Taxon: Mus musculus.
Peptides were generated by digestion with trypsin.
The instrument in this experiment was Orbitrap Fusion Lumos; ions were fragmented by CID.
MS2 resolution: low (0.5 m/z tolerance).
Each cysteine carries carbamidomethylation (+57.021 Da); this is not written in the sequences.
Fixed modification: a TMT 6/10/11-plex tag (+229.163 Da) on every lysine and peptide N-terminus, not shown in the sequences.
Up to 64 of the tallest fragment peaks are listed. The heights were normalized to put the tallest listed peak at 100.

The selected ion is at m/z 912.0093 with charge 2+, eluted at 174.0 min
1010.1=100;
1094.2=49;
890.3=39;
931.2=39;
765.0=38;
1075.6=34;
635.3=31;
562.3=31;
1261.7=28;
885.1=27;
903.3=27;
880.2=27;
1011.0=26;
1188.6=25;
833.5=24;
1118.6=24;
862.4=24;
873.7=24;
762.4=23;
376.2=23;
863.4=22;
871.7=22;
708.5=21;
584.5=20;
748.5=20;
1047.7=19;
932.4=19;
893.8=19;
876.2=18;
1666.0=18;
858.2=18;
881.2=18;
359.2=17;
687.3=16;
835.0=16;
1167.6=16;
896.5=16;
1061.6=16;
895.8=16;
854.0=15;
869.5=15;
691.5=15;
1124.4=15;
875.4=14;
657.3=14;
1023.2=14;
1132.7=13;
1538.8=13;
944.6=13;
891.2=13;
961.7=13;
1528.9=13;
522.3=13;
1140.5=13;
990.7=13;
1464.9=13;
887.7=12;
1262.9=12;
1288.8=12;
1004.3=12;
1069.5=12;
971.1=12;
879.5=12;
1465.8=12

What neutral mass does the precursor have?
First m/z − 1.00728, then × 2: 1822.004 Da.

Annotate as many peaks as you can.
y1 376.2, y2 562.3, y3 691.5, y4 762.4, y5 833.5, y7 1075.6, y8 1188.6, y10 1464.9, b1 359.2, b2 522.3, b3 635.3, b4 748.5, b5 862.4, b6 990.7, b7 1061.6, b8 1132.7, b9 1261.7, y10 13C 1465.8

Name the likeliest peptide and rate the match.
EYLLNQAAEWK, secure, 99%

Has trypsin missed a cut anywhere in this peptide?
No site was missed.

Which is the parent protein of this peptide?
Beta-taxilin (Txlnb, Q8VBT1), residues 336 to 346.

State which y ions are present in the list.
y1, y2, y3, y4, y5, y7, y8 and y10.

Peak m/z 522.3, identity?
The signal at m/z 522.3 corresponds to b2, namely the first 2 residues (EY), charge 1+.